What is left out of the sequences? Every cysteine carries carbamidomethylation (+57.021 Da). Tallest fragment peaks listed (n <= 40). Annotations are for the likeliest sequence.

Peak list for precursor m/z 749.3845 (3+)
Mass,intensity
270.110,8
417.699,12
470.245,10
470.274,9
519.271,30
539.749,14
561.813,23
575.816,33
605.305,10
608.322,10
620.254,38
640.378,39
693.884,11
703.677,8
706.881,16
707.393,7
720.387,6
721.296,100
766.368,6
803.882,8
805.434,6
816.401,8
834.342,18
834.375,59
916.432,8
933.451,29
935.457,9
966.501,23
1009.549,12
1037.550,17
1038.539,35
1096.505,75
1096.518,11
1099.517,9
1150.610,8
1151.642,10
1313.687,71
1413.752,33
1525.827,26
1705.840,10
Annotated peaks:
721.296	y(7)
1313.687	b(13)
834.375	y(8)
640.378	b(6)
620.254	y(6)
575.816	b(12)²⁺
519.271	b(11)²⁺
933.451	y(9)
1525.827	b(15)
966.501	b(10)
1037.550	b(11)
706.881	b(14)²⁺
539.749	y(10)-H2O²⁺
1009.549	a(11)
417.699	y(8)²⁺
1096.518	y(10)
1705.840	y(17)
605.305	y(11)²⁺
470.274	b(4)
803.882	y(16)²⁺
270.110	GPD internal
1150.610	b(12)
916.432	y(9)-NH3
766.368	y(15)-H2O²⁺
805.434	b(16)-NH3²⁺
Rank 1: VRDVAVGPDGAIYVLTDEGDGK
Conf.: 90%
Monoisotopic mass: 2245.1226 Da
Intensity explained: 69%
Cleavages seen: 10 of 21
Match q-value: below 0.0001
Protein's organism: Caulobacter vibrioides
Residues the ladder does not order: V1-V4, G7-G10, D17-K22

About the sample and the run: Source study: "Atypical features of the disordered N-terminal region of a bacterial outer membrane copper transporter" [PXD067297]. Organism: Caulobacter vibrioides NA1000. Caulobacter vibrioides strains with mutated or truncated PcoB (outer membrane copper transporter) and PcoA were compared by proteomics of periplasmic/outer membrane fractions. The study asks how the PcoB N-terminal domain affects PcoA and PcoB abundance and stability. The sample: strain: NA1000; medium: PYE. Peptides were produced with trypsin as the protease. Source instrument: timsTOF Pro.